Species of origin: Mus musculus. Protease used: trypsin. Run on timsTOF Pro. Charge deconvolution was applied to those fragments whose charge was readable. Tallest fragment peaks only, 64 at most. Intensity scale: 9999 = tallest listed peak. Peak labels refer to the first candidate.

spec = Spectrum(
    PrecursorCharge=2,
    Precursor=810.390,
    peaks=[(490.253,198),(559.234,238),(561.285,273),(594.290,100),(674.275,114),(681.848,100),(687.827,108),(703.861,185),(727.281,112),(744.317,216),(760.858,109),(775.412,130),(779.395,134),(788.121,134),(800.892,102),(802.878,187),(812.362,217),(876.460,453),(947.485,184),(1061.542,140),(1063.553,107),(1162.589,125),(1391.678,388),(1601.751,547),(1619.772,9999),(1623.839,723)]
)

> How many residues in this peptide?
14 amino acid residues.

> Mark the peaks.
y4 (490.253), y5 +A (561.285), y6 +K[+86.0368] (775.412), y7 +T (876.460), y9 +NA (1061.542), y10 +T (1162.589), y12 +ND (1391.678), b5 (559.234), b7 +NA (744.317), y12-NH3++ (687.827), b7-NH3 (727.281), precursor (1619.772)

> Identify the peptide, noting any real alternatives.
1. LDNDTNATK[+86.0368]ADVEK - high, 90%

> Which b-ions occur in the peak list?
b5 and b7.

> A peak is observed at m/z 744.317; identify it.
mz=744.317; ion=b7; description=the first 7 residues (LDNDTNA), charge 1+

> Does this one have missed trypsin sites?
None were missed.

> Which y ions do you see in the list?
y4, y5, y6, y7, y9, y10 and y12.